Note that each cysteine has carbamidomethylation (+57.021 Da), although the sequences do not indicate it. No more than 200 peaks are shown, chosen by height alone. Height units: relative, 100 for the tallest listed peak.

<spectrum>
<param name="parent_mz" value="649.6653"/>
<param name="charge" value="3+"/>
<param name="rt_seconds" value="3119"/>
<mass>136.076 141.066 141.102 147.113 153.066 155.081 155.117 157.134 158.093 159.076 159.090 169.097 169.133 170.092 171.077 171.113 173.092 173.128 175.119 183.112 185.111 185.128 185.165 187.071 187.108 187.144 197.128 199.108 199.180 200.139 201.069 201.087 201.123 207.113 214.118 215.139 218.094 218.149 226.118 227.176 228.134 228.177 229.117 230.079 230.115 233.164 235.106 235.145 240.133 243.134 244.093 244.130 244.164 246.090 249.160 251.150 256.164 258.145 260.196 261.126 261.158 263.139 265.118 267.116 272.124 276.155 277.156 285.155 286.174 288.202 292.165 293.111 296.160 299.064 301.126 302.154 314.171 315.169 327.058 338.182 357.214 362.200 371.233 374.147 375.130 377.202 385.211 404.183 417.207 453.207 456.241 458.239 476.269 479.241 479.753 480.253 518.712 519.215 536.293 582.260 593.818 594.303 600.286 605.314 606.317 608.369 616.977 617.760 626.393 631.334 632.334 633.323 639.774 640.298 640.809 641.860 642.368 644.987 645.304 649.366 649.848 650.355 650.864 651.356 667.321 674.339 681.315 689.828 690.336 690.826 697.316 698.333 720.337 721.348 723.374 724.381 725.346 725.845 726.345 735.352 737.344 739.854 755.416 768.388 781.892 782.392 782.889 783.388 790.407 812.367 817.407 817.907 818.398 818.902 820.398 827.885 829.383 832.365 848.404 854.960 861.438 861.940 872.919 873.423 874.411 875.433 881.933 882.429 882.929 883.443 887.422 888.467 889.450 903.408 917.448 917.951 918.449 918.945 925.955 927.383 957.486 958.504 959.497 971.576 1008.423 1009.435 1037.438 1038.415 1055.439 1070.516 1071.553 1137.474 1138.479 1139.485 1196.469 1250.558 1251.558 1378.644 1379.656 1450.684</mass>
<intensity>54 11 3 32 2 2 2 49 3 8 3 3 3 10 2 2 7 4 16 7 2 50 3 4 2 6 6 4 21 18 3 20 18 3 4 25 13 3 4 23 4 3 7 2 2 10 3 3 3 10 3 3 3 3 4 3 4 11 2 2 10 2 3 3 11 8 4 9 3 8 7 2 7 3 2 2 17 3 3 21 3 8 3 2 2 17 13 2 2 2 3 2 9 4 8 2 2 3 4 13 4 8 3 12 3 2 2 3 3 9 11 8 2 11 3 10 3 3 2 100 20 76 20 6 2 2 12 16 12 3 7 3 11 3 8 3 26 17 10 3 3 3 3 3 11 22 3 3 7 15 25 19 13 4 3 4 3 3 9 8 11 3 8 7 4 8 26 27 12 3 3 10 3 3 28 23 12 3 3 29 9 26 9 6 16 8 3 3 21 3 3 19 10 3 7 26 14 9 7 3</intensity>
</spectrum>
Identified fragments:
  147.113 y1
  157.134 a2
  185.128 b2
  256.164 ALA internal
  258.145 y2-H2O
  272.124 AEA internal
  276.155 y2
  277.156 y2 13C
  286.174 a3
  296.160 b3-H2O
  314.171 b3
  357.214 a4
  377.202 y3
  385.211 b4
  476.269 y4
  605.314 y5
  606.317 y5 13C
  681.315 y11-NH3++
  689.828 y11++
  690.336 y11++ 13C
  720.337 y6
  725.346 y12++
  725.845 y12++ 13C
  726.345 y12++ 13C2
  781.892 y13++
  817.407 y14++
  817.907 y14++ 13C
  848.404 y7
  872.919 y15-H2O++
  873.423 y15-H2O++ 13C
  881.933 y15++
  882.429 y15++ 13C
  882.929 y15++ 13C2
  917.448 y16++
  917.951 y16++ 13C
  918.449 y16++ 13C2
  918.945 y16++ 13C3
  1008.423 y8
  1009.435 y8 13C
  1137.474 y9
  1138.479 y9 13C
  1139.485 y9 13C2
  1250.558 y10
  1251.558 y10 13C
  1378.644 y11
  1379.656 y11 13C
Candidate sequences:
#1 LAEALAKLECQDEVTEK (secure)
Mods: only the fixed ones | Theoretical neutral mass: 1945.9667 Da | Precursor mass error: +3.8 ppm | Explained intensity: 37% | Bonds covered: 16 of 16 | Species: Nasonia vitripennis | Precursor neutral mass: 1945.974 Da

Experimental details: Source species: Nasonia vitripennis. Cleaved with trypsin. The data come from Q Exactive HF.